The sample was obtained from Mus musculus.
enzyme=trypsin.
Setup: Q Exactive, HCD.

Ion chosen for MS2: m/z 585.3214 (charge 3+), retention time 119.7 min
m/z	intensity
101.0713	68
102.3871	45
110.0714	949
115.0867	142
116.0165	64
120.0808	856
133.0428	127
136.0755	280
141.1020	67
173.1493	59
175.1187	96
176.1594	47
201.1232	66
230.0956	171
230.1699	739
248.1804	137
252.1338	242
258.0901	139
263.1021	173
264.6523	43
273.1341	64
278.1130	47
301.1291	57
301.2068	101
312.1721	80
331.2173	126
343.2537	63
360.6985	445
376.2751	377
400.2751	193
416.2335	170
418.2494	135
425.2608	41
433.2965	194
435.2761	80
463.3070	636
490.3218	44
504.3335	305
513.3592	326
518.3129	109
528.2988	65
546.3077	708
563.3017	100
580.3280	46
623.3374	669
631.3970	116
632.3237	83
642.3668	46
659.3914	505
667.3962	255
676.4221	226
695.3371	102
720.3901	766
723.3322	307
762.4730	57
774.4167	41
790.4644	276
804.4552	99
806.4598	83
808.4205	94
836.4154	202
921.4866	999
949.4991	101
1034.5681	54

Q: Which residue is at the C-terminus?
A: K, lysine.

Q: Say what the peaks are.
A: 101.0713 (immonium Q); 120.0808 (immonium F); 133.0428 (immonium C(cam)); 230.0956 (internal PC[+57.0215]-CO); 230.1699 (intact tag); 258.0901 (internal PC[+57.0215]); 263.1021 (internal FD); 312.1721 (y3++); 331.2173 (b1); 360.6985 (y4++); 376.2751 (y1); 418.2494 (b2); 463.3070 (y2); 518.3129 (a3); 528.2988 (b3-H2O); 546.3077 (b3); 623.3374 (y3); 631.3970 (a4); 642.3668 (b4-NH3); 659.3914 (b4); 720.3901 (y4); 806.4598 (b5); 921.4866 (b6); 1034.5681 (b7)

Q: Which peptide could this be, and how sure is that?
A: [+229.1629]-TSQLFDLPC[+57.0215]SK[+229.1629]
Reliability: 0.99
Other contenders: none in contention

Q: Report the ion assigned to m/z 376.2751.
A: The peak at m/z 376.2751 comes from y1, that is, the last residue (K), charge 1+.

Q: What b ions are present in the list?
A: b1, b2, b3, b4, b5, b6 and b7.

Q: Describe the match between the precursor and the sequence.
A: The error is -3.5 ppm, given a calculated m/z of 585.3235.

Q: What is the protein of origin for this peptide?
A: Ataxin-1 (Atxn1, P54254), residues 641 to 651.